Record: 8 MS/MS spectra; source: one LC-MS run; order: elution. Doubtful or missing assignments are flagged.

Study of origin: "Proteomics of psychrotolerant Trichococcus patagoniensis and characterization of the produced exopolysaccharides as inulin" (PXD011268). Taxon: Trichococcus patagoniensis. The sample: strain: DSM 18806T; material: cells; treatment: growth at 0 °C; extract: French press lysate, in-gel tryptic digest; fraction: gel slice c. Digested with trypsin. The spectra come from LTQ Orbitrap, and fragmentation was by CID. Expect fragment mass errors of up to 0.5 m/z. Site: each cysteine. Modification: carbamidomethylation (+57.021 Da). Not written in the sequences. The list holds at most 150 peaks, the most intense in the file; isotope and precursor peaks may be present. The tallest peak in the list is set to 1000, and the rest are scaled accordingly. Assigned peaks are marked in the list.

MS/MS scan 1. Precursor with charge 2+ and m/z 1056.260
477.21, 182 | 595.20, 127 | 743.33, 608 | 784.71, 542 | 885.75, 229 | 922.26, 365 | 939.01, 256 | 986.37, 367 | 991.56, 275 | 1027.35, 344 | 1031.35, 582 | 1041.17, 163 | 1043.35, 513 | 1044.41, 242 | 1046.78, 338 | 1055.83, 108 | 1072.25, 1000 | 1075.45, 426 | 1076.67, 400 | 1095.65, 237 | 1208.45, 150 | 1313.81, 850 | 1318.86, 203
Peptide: no reliable match
Neutral mass: 2110.505 Da

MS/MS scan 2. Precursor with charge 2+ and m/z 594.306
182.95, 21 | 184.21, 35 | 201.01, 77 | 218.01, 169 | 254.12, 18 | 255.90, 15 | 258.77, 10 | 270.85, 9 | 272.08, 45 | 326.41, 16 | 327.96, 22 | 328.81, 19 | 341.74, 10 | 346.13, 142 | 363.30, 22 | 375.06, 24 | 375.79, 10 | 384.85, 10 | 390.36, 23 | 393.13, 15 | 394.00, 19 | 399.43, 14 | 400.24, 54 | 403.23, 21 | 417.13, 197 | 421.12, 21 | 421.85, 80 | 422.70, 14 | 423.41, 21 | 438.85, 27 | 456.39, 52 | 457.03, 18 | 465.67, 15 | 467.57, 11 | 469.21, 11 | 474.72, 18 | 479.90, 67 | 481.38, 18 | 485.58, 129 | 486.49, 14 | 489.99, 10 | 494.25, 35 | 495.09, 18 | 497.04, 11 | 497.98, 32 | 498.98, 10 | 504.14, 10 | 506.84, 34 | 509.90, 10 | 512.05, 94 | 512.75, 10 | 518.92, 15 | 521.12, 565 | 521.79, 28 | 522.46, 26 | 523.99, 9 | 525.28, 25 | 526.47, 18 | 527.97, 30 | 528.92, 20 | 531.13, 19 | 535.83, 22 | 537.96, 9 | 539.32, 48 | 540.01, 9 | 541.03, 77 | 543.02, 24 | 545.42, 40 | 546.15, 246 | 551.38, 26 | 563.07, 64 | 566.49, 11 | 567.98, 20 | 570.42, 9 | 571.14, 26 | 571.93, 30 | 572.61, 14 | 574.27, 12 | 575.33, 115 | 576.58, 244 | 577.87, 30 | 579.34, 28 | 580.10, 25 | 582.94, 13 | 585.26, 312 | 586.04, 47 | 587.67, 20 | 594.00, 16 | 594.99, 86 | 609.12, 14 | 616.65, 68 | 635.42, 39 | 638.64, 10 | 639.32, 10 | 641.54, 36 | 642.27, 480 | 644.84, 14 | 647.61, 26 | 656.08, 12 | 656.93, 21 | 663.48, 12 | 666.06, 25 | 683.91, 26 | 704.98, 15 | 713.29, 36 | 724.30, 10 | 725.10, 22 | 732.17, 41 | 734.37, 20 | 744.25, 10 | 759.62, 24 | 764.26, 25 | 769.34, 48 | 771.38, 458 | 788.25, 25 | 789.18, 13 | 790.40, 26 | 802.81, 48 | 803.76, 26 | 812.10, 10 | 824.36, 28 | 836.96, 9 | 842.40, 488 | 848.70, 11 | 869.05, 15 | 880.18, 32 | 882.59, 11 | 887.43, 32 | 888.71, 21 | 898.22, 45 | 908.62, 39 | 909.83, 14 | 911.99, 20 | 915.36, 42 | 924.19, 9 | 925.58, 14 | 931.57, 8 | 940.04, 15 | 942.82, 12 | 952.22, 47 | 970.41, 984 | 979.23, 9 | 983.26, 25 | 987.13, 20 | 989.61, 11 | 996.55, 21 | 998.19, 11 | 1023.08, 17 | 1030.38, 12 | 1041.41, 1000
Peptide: none found
Neutral mass: 1186.597 Da

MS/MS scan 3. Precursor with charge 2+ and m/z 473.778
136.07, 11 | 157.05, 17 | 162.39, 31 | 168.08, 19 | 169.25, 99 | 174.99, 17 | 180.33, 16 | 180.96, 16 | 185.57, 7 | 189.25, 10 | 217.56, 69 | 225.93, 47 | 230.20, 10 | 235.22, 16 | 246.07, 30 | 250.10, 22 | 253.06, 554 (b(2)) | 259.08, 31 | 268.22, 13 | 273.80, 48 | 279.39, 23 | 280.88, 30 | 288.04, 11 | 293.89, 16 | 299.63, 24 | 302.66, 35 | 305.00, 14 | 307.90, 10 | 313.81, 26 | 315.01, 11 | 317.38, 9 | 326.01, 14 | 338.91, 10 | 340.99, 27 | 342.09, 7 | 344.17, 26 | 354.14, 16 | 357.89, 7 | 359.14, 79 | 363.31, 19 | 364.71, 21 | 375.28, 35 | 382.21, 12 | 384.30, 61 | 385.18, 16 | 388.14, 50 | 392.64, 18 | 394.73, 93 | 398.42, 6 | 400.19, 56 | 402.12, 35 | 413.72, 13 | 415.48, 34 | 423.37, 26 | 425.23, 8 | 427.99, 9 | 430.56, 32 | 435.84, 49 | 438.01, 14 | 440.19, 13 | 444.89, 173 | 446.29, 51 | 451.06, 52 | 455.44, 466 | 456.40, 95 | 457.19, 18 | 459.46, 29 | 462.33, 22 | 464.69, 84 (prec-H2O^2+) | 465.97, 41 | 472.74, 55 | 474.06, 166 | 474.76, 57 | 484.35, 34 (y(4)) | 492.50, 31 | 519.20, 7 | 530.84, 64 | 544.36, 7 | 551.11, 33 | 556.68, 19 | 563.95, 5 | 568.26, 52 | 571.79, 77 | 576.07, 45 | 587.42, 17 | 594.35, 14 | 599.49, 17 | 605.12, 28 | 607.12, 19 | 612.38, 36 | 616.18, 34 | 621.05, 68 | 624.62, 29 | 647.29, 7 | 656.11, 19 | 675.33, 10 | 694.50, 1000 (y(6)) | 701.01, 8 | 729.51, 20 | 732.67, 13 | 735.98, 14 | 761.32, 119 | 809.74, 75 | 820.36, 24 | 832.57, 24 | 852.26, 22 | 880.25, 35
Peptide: HDPIIVPR
Match probability: 90%
Lower-ranked matches: none close
Monoisotopic mass: 945.5396 Da
From protein: Chorismate synthase (aroC, A0A2T5IN05)
Position in protein: 332-339
Neutral mass: 945.541 Da

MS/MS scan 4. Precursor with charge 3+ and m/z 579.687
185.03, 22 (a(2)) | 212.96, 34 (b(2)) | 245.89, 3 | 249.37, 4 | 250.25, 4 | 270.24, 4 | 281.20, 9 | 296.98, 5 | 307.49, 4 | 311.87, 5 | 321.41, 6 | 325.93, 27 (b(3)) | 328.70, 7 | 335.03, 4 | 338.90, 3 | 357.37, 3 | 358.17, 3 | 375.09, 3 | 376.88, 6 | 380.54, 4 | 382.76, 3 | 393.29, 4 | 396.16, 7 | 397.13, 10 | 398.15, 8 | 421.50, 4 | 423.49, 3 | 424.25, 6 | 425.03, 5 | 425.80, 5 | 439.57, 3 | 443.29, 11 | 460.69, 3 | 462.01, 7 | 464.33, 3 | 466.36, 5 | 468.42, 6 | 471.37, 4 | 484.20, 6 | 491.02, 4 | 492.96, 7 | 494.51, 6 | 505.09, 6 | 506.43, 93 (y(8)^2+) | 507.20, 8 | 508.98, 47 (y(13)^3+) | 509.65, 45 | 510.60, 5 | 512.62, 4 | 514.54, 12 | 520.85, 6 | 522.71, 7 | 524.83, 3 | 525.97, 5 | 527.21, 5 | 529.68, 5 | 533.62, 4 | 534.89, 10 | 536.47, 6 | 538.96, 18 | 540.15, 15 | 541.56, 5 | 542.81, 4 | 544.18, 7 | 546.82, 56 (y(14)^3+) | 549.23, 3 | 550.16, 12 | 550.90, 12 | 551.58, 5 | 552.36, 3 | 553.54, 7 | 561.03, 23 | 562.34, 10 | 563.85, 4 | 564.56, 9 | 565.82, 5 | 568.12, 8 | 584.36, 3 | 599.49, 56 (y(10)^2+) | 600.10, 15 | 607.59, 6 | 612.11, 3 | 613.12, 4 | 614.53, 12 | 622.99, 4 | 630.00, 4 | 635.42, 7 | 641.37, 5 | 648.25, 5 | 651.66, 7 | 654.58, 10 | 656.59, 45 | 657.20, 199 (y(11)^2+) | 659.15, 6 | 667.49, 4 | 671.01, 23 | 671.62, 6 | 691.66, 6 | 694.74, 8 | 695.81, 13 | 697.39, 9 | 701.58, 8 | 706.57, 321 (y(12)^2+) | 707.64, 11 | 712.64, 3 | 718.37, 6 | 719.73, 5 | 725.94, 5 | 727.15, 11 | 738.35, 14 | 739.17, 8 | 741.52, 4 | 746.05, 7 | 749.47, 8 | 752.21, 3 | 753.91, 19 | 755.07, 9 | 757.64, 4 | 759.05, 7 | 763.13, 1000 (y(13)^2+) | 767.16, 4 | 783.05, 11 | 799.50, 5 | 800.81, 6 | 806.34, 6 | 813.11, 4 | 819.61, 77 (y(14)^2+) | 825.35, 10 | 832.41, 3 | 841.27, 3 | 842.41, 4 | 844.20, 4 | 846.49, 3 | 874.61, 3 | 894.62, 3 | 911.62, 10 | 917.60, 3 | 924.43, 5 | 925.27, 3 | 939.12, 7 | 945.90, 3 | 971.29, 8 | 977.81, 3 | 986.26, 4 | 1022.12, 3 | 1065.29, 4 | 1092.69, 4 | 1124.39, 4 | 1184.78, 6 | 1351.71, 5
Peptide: VLLVDADLRKPTLQR
Match probability: 98%
Lower-ranked matches: none close
Monoisotopic mass: 1736.0309 Da
From protein: Tyrosine-protein kinase CpsD (C8U37_102132, A0A2T5IQE0)
Position in protein: 84-98
Neutral mass: 1736.039 Da

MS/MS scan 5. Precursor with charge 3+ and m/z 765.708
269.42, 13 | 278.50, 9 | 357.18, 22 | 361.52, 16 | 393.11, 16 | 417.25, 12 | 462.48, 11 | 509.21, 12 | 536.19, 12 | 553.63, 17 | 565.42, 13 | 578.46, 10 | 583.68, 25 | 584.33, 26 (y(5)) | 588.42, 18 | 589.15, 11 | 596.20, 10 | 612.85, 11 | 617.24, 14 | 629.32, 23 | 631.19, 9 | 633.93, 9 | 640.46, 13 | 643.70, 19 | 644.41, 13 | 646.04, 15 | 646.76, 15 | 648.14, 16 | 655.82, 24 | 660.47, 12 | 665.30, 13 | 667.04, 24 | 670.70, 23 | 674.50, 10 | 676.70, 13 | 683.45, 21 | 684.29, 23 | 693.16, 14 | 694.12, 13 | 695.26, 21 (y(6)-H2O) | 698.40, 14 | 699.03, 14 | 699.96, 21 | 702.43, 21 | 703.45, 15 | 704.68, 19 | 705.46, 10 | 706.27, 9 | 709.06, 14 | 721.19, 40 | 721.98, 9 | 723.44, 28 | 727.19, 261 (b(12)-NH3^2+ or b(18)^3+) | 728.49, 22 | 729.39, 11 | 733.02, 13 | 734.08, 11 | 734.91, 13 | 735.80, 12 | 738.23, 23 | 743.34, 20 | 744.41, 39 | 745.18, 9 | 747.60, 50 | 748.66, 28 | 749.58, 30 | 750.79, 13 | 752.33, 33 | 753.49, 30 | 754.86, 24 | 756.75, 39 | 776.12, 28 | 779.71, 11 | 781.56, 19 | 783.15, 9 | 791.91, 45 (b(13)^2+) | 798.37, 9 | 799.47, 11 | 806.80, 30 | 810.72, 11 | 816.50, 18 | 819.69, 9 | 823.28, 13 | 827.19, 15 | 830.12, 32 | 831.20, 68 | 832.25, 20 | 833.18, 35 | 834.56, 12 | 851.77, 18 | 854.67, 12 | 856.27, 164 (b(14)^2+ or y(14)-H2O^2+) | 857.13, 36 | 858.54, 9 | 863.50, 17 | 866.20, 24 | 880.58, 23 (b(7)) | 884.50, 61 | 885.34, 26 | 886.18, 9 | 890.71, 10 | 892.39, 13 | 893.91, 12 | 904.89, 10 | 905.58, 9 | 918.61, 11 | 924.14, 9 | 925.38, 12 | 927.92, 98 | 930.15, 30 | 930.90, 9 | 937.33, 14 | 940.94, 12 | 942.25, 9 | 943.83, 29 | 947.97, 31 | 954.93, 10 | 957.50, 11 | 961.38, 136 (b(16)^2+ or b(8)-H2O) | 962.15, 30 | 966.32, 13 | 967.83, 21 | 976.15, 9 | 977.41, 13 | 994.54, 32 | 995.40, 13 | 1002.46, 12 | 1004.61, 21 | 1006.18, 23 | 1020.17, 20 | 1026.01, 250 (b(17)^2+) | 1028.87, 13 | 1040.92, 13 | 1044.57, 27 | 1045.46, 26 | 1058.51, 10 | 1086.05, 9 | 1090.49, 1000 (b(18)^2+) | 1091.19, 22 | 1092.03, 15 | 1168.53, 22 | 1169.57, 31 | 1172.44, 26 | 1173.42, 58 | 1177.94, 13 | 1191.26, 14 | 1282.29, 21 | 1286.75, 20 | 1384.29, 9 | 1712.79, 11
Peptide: TVNNHKWVTEMELEPIEEP
Match probability: 95%
Lower-ranked matches: none close
Monoisotopic mass: 2294.0889 Da
From protein: Uncharacterized protein DUF1541 (C8U37_1347, A0A2T5I7S6)
Position in protein: 186-204
Neutral mass: 2294.102 Da

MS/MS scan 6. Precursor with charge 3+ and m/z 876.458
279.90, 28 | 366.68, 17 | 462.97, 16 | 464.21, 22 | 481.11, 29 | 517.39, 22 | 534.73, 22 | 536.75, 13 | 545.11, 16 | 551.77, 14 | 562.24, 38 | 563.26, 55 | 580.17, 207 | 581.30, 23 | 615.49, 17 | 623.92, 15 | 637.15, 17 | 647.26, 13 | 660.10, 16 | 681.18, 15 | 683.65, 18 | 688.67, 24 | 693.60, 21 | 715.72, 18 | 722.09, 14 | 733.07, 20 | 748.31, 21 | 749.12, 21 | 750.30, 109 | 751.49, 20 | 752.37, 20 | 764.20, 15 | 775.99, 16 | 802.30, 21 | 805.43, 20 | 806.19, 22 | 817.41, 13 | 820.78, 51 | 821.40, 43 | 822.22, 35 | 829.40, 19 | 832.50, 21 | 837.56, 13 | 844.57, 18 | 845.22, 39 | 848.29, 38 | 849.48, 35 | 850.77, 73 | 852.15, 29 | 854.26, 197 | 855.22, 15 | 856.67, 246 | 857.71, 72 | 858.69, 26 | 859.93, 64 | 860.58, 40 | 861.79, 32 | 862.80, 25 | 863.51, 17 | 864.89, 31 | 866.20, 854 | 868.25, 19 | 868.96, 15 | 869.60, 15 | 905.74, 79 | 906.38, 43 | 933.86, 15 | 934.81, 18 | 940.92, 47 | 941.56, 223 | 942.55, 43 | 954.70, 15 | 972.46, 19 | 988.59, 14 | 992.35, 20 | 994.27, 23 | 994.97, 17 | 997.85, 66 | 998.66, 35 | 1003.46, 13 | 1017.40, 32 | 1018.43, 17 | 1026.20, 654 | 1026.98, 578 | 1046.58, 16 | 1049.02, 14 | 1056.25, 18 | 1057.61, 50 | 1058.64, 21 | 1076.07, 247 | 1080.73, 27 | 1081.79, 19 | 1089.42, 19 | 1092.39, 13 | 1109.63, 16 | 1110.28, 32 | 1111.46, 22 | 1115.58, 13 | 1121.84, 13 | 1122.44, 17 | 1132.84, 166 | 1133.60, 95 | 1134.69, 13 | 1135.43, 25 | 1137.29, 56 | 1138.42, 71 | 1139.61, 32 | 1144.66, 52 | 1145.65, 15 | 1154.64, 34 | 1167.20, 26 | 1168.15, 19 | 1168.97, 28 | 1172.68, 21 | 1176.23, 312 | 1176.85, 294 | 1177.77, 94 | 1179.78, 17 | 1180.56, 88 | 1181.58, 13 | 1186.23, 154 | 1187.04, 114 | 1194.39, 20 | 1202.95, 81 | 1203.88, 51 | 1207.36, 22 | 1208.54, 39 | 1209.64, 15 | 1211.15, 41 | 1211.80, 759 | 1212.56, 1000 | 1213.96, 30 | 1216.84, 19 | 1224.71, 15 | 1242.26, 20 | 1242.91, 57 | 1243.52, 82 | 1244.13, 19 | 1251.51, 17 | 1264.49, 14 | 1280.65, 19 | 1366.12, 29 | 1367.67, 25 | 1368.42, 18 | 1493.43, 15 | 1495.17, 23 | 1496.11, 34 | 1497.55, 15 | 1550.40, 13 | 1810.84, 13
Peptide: not identified
Neutral mass: 2626.352 Da

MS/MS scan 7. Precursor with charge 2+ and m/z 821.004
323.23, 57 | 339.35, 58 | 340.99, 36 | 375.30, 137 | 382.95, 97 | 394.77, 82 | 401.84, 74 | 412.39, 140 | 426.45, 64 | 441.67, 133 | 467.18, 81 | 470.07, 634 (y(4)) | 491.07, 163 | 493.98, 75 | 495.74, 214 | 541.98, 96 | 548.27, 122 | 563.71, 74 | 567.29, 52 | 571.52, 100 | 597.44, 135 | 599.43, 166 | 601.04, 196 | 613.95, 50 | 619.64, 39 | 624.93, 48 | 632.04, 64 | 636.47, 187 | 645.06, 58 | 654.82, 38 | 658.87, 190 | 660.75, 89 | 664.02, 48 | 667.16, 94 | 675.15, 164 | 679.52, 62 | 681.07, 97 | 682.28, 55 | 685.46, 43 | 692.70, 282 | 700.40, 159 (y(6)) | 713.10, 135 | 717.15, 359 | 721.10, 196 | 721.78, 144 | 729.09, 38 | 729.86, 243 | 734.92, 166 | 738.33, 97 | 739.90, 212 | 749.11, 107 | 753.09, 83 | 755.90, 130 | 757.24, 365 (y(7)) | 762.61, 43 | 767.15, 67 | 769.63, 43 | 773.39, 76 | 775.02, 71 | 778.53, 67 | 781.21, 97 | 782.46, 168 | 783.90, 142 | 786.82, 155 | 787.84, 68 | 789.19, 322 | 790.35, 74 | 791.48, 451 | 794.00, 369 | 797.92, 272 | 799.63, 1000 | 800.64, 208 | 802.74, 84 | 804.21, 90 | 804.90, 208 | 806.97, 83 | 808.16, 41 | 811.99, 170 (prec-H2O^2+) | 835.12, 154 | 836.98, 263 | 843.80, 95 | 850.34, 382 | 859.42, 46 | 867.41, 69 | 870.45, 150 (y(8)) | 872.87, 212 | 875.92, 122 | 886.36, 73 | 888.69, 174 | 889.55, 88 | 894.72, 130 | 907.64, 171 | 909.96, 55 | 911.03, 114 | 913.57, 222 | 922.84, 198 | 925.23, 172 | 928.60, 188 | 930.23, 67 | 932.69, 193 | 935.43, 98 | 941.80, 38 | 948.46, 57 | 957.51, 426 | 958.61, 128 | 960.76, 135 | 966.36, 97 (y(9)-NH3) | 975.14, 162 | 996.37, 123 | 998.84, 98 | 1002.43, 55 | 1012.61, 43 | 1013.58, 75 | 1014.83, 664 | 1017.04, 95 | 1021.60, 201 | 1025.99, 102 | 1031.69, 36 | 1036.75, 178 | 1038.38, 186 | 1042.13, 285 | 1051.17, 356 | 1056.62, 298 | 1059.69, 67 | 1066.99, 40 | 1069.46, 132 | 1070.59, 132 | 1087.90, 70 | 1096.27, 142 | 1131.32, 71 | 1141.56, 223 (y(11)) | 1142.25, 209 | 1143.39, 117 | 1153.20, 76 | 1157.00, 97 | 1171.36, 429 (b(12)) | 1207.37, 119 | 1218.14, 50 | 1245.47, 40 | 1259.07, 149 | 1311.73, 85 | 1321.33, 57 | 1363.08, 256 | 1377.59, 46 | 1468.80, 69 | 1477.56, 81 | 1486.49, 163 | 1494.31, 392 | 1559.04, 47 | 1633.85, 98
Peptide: IVSSIASLIGETPIIK
Match probability: 40%
Lower-ranked matches: none close
Neutral mass: 1639.993 Da

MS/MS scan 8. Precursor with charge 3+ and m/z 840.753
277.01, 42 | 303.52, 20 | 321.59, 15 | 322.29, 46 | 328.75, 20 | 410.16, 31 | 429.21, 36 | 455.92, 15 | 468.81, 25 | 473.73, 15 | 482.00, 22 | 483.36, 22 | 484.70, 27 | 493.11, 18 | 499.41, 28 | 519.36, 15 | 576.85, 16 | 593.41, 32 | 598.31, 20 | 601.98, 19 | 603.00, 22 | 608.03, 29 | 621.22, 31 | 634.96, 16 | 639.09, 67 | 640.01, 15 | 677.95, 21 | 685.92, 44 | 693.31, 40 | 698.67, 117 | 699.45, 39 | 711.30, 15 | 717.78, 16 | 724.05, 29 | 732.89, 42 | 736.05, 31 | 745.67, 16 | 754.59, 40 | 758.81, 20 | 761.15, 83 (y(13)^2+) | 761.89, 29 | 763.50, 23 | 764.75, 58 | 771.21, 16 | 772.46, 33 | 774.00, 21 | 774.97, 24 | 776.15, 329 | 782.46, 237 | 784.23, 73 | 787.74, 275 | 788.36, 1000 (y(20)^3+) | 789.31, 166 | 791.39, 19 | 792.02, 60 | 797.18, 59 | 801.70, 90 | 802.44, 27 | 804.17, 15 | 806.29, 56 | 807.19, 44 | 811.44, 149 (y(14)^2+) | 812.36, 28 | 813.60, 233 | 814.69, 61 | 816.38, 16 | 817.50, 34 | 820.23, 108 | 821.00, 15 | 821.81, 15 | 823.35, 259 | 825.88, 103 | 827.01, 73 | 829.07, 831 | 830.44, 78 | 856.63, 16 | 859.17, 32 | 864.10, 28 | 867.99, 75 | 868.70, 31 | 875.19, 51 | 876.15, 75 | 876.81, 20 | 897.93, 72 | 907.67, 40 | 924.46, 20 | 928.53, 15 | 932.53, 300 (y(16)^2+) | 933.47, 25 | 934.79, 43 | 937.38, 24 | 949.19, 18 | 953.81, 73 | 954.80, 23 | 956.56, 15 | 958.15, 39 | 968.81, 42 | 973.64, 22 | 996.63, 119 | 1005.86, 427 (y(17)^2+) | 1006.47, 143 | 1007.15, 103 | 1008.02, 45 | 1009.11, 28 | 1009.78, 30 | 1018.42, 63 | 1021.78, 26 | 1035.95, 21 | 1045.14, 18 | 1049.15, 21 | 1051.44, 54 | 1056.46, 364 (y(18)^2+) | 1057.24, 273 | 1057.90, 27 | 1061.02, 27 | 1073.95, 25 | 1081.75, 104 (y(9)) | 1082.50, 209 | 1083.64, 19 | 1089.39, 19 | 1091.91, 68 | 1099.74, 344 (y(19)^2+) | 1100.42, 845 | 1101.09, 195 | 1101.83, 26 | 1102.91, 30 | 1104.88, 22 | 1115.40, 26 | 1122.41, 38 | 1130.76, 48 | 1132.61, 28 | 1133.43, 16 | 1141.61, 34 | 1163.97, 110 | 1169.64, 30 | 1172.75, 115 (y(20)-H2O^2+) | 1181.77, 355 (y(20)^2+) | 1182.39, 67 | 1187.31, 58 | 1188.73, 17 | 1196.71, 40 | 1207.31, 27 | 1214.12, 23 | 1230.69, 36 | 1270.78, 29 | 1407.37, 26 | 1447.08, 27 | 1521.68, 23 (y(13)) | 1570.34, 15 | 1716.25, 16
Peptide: SAYSTFNEVDLVLFM[Oxidation]VNAAEKR
Match probability: 85%
Lower-ranked matches: none close
Monoisotopic mass: 2519.2366 Da
From protein: GTPase Era (era, A0A2T5IKB9)
Position in protein: 81-102
Neutral mass: 2519.237 Da